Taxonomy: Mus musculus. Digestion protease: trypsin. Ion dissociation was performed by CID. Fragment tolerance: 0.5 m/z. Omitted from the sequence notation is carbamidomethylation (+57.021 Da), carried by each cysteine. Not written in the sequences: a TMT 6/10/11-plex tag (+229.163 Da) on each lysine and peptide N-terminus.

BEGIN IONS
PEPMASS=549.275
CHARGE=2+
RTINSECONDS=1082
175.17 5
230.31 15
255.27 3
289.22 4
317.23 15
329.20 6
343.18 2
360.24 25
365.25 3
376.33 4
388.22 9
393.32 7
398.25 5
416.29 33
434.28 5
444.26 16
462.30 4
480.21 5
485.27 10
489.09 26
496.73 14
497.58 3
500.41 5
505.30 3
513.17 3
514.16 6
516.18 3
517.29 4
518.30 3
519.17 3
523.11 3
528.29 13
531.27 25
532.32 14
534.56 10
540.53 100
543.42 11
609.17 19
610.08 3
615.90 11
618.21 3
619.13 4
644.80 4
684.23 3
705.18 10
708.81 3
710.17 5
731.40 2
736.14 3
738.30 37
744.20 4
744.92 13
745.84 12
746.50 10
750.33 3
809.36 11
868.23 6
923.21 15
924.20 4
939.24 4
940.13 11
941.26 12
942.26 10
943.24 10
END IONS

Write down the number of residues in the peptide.
A total of 7 residues.

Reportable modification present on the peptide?
No.

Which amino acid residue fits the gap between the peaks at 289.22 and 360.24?
The peaks are 71.02 apart, matching alanine (A) with residue mass 71.04.

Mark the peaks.
y1: 175.17
y2: 289.22
y3: 360.24
y4: 489.09
y5: 618.21
y6: 705.18
b2: 480.21
b3: 609.17
b4: 738.30
b5: 809.36
b6: 923.21
a1: 365.25
p-H2O 2+: 540.53
b3 M+1: 610.08
b6 M+1: 924.20

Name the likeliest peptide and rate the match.
YSEEANR (near certain)

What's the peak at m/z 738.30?
Peak m/z 738.30 -> b4: the first 4 residues (YSEE), charge 1+.

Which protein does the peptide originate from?
ERO1-like protein alpha (Ero1a, Q8R180), residues 120 to 126.

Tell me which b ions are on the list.
b2, b3, b4, b5 and b6.